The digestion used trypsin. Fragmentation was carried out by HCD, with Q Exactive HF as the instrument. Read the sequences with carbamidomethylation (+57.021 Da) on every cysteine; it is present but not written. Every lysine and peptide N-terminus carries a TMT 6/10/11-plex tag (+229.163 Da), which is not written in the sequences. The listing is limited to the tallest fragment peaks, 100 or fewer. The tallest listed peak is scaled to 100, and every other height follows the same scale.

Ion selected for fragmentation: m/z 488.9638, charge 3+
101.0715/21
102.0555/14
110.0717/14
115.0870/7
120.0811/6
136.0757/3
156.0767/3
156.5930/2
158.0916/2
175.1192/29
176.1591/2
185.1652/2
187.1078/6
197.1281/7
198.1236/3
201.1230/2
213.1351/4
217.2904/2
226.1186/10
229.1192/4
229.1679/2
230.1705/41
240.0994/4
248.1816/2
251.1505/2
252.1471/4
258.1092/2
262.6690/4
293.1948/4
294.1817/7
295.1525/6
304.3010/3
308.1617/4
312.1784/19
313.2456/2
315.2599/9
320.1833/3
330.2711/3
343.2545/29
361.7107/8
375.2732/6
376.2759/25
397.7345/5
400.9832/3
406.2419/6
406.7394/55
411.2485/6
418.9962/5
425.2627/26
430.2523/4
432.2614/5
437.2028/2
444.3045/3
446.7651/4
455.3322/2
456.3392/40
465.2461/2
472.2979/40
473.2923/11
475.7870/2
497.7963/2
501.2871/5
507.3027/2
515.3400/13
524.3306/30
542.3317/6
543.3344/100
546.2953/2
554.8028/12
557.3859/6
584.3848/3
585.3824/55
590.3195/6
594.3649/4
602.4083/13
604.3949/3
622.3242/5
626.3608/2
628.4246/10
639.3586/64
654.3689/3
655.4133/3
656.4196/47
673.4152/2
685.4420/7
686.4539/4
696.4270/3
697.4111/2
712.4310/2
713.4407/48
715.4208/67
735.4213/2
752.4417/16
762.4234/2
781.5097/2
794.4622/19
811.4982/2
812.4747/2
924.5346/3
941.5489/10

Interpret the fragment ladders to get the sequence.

Converting the precursor at m/z 488.9638 (3+) to neutral mass gives 1463.870 Da.

y ladder, starting at 19.018 for water plus a proton, read from the C-terminus:
y1 175.1192: +156.1014 = R
y2 312.1784: +137.0592 = H
y3 425.2627: +113.0843 = L/I
y4 524.3306: +99.0679 = V
y5 639.3586: +115.0280 = D
y6 752.4417: +113.0831 = L/I
Subtract the last y ion from the whole peptide (MH+): 712.44 = a stretch of undetermined residues

The b ions, taken from the N-terminus, build up from a proton (1.007):
b1 343.2545: +342.2472 = L/I with the terminal +229.16
b2 456.3392: +113.0847 = L/I
b3 585.3824: +129.0432 = E
b4 713.4407: +128.0583 = Q
b6 941.5489: +228.1082 = a mass that would fit D + L/I, or E + V, or M + P

The peptide matched here is ILEQIDVIHR; its mass is calculated as 1463.866 Da. The ladders do not distinguish L from I.

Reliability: 99%
Matched peaks:
175.1192 y(1)
312.1784 y(2)
156.5930 y(2)++
425.2627 y(3)
213.1351 y(3)++
524.3306 y(4)
262.6690 y(4)++
639.3586 y(5)
320.1833 y(5)++
752.4417 y(6)
343.2545 b(1)
456.3392 b(2)
585.3824 b(3)
713.4407 b(4)
941.5489 b(6)
158.0916 y(1)-NH3
295.1525 y(2)-NH3
507.3027 y(4)-NH3
735.4213 y(6)-NH3
315.2599 a(1)
557.3859 a(3)
685.4420 a(4)
465.2461 DVIH internal
101.0715 immonium Q
102.0555 immonium E
110.0717 immonium H
230.1705 intact tag